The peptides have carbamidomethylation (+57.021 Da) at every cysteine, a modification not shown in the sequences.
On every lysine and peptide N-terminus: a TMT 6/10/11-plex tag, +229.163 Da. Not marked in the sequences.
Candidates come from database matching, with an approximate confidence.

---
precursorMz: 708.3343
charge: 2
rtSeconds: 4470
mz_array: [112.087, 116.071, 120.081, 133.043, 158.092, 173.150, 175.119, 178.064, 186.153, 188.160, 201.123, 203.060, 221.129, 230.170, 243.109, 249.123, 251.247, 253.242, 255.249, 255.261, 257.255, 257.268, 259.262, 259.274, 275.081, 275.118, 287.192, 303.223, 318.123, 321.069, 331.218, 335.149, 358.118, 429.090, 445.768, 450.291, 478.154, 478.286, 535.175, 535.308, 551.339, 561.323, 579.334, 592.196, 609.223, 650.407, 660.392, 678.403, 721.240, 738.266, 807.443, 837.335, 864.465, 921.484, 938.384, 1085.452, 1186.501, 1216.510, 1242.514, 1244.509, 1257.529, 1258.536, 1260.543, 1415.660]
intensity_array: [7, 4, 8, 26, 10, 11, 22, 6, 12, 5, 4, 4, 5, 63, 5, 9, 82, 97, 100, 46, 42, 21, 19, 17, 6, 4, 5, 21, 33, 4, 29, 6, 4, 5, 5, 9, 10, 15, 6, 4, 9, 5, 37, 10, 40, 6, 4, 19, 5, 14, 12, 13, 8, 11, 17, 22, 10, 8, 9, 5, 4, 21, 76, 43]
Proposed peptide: TFTVEGGCCR
Reliability: secure, 99%
Formula: C55[13C]4H95N16[15N]O19S2
Calculated monoisotopic mass: 1414.6536 Da
Error: +0.3 ppm
Backbone bonds with an ion: 9 of 9
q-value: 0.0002
From protein: Xanthine dehydrogenase/oxidase (A0A3Q2CXN6)
Measured neutral mass: 1414.654 Da
Matched peaks:
112.087 imm(R-NH3)
120.081 imm(F)
133.043 imm(C(cam))
158.092 y1-NH3
175.119 y1
230.170 tag ion
275.081 internal GGC
303.223 a1
318.123 y2-NH3
331.218 b1
335.149 y2
450.291 a2
478.154 y3-NH3
478.286 b2
535.175 y4-NH3
551.339 a3
561.323 b3-H2O
579.334 b3
592.196 y5-NH3
609.223 y5
650.407 a4
660.392 b4-H2O
678.403 b4
721.240 y6-NH3
738.266 y6
807.443 b5
837.335 y7
864.465 b6
921.484 b7
938.384 y8
1085.452 y9
1415.660 parent

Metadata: Species sampled: Cyprinodon variegatus. Recorded for this sample: run type: fraction series; material: liver; sex: male; TMT mix: 5 ethinyl estradiol 100 ng/L pools and 5 solvent control (DMSO) pools; time: 7 days exposure. The sample was digested using trypsin. The measurements were made on LTQ Orbitrap Elite.